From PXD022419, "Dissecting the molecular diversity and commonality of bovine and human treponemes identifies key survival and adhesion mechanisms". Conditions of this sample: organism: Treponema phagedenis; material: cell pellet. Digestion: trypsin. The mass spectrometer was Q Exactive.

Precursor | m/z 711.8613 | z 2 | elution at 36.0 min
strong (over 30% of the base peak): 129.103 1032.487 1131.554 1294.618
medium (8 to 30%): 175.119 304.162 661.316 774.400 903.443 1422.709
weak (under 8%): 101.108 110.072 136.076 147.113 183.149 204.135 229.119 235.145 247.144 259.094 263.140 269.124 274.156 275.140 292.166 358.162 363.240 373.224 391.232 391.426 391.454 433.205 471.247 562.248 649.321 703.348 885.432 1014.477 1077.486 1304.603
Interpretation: KYVEEIVEEER 99%
Modifications: none
Elemental formula: C62H99N15O23
Precursor mass error: +3.0 ppm
Intensity explained: 85%
From protein: Histidine ammonia-lyase (hutH, A0AAE6M7T2)
Measured neutral mass: 1421.708 Da
Peak annotations: 1131.554 y9, 1032.487 y8, 1294.618 y10, 903.443 y7, 1422.709 prec, 774.400 y6, 661.316 y5, 175.119 y1, 304.162 y2, 433.205 y3, 1014.477 y8-H2O, 136.076 imm. Y, 562.248 y4, 292.166 b2, 373.224 b3-H2O, 275.140 b2-NH3, 391.232 b3, 274.156 b2-H2O, 235.145 internal-YV-CO, 885.432 y7-H2O, 101.108 a1, 703.348 prec-NH3^2, 358.162 internal-VEE, 259.094 internal-EE, 471.247 internal-VEEI, 263.140 internal-YV, 229.119 internal-VE, 649.321 b5, 363.240 a3